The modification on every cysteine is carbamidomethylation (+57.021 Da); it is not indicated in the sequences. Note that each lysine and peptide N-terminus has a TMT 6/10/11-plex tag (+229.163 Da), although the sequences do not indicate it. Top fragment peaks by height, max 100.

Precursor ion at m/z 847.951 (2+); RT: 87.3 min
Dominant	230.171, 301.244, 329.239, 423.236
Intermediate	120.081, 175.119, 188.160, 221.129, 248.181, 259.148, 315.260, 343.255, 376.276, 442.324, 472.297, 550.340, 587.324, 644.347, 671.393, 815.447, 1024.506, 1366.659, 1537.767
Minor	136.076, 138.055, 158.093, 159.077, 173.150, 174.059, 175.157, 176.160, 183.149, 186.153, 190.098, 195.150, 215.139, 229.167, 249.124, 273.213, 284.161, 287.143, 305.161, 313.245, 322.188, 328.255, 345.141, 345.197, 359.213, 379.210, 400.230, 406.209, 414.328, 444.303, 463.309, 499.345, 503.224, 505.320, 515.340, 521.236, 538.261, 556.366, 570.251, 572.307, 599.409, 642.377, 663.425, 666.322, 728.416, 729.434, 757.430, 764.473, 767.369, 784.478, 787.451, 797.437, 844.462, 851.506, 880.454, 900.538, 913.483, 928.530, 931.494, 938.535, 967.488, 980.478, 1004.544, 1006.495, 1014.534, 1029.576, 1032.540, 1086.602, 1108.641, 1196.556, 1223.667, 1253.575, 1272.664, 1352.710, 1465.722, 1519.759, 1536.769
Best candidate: VIGGDGSLTGADTFR
Certainty: 99%
Runners-up: none close
Modifications: only the fixed ones; Formula: C70[13C]4H120N19[15N]O25; Calculated monoisotopic mass: 1693.8838 Da; Intensity explained: 64%; Protein's organism: Mus musculus; Measured neutral mass: 1693.887 Da; Cleavage: one end was not made by the enzyme
Annotated peaks: 230.171 (whole tag); 329.239 (b1); 301.244 (a1); 423.236 (y3); 175.119 (y1); 1024.506 (y10); 671.393 (b5); 815.447 (b7); 442.324 (b2); 1366.659 (y14); 221.129 (TF-CO internal); 120.081 (Imm-F); 158.093 (y1-NH3); 1253.575 (y13); 305.161 (y2-NH3); 728.416 (b6); 521.236 (y4-NH3); 499.345 (b3); 666.322 (y6); 322.188 (y2); 797.437 (b7-H2O); 414.328 (a2); 345.141 (TGAD internal); 928.530 (b8); 1272.664 (b12); 767.369 (y7); 787.451 (a7); 1006.495 (y10-H2O); 249.124 (TF internal); 556.366 (b4); 406.209 (y3-NH3); 215.139 (LT internal); 1086.602 (b10); 538.261 (y4); 1196.556 (y12); 880.454 (y8); 967.488 (y9); 1029.576 (b9); 159.077 (TG internal); 900.538 (a8)

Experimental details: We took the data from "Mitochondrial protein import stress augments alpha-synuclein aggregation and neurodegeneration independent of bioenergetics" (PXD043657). Sample organism: Mus musculus. The sample: material: spinal cord, Triton X-100 insoluble fraction; extract: 0.5% Triton X-100 insoluble fraction. The proteins had been digested by trypsin. Run on Orbitrap Fusion Lumos.